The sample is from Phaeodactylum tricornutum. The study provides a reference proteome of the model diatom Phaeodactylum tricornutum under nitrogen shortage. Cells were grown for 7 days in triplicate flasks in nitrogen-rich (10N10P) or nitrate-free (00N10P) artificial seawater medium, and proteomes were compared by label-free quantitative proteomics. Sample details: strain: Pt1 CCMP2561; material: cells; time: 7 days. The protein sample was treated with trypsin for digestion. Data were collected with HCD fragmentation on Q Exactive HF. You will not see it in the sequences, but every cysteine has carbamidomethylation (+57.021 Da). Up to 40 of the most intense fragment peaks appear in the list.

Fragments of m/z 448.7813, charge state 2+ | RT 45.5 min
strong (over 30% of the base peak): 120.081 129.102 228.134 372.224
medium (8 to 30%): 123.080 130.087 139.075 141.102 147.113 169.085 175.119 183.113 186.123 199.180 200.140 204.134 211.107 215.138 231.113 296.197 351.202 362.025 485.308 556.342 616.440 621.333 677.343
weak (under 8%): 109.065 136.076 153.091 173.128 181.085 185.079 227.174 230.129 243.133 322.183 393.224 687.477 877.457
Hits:
* LNIALPAGK | 99%
Elemental formula: C41H73N11O11
Precursor mass error: -1.2 ppm
Precursor neutral mass: 895.548 Da
Peak assignments: 372.224: y4 | 228.134: b2 | 129.102: y1-H2O | 556.342: y6 | 204.134: y2 | 200.140: a2 | 147.113: y1 | 485.308: y5 | 186.123: y2-H2O | 130.087: y1-NH3 | 211.107: b2-NH3